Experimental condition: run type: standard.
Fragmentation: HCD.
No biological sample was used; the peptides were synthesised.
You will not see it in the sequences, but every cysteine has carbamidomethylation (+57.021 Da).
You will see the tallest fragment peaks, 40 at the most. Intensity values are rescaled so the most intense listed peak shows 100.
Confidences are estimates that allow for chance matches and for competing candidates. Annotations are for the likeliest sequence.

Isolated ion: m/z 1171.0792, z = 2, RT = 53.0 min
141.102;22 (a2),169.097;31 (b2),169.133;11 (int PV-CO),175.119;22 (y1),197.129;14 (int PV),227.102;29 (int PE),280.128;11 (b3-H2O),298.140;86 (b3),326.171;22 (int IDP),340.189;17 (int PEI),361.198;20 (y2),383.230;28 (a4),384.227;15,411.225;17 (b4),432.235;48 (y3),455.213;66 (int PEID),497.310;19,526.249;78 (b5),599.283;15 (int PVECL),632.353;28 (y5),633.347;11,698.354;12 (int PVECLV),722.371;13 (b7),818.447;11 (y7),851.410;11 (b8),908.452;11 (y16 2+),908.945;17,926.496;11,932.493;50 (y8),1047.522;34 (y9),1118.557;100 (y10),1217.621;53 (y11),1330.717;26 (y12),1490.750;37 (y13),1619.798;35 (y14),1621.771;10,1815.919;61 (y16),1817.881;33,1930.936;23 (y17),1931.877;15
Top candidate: APEIDPVECLVADNSVTVAWR, probability 99%
Chemical formula: C102H161N27O34S
Precursor mass error: +0.8 ppm
Explained intensity: 89%
Bond coverage: 16 of 20
Neutral mass: 2340.144 Da